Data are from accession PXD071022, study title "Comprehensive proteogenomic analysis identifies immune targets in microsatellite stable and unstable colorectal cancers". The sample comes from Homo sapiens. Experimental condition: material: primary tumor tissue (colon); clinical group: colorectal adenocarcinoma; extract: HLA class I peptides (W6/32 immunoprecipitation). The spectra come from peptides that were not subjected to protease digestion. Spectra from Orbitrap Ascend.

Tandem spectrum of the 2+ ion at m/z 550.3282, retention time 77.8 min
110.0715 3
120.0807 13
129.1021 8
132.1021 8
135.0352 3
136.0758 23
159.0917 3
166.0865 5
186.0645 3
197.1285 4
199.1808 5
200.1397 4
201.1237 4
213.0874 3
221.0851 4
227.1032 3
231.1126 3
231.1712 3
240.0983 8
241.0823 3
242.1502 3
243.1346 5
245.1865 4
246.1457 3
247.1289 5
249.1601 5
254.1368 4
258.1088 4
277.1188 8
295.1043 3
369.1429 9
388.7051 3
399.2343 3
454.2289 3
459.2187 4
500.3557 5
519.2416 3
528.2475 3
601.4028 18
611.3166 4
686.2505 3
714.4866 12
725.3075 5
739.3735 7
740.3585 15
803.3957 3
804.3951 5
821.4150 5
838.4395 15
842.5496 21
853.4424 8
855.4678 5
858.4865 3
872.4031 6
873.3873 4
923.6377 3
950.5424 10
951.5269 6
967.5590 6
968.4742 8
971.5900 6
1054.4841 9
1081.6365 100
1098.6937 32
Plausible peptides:
  QEQITRVLL | near certain
Molecular formula: C48H86N14O15
Calculated mass: 1098.6397 Da
Precursor error: +1.9 ppm
Cleavages seen: 7 of 8
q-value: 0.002
Protein match: CCR4-NOT transcription complex subunit 1 (CNOT1, A5YKK6)
Location: 2301-2309
Taxon: Homo sapiens
Order taken from the database: R6-V7
Ions assigned:
y1	132.1021
b2-H2O	240.0983
b2-NH3	241.0823
y2	245.1865
b2	258.1088
b3-NH3	369.1429
y4	500.3557
y5	601.4028
y6	714.4866
b6-NH3	739.3735
b7-NH3	838.4395
y7	842.5496
b7	855.4678
b8-H2O	950.5424
b8-NH3	951.5269
y8	971.5900